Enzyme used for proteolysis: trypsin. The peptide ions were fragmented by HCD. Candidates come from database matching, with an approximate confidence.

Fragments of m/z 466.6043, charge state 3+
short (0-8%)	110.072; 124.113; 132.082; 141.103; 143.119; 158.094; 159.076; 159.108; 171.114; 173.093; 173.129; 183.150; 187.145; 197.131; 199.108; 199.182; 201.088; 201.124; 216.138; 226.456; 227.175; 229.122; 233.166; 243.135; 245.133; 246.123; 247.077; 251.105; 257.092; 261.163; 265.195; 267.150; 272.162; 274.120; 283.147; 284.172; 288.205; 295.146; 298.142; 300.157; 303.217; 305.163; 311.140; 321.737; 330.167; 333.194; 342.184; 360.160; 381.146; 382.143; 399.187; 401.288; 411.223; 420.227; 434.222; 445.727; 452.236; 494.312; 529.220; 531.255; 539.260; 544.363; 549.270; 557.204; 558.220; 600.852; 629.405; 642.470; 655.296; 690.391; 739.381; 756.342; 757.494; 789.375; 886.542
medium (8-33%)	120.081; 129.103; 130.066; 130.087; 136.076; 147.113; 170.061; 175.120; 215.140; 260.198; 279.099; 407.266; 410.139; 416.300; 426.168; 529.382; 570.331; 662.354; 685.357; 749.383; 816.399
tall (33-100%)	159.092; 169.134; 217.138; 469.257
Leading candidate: TPAEIEDIILRK
P(correct): 90%
Molecular formula: C62H108N16O20 | Bond coverage: 9 of 11 | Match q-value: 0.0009
Peak labels: y1+ at 147.113 | y2+ at 303.217 | y3+ at 416.300 | y4+ at 529.382 | y4++ at 265.195 | y5+ at 642.470 | y5++ at 321.737 | y6+ at 757.494 | y7+ at 886.542 | b2+ at 199.108 | b4+ at 399.187 | b7+ at 756.342 | y1-H2O+ at 129.103 | y1-NH3+ at 130.087 | a2+ at 171.114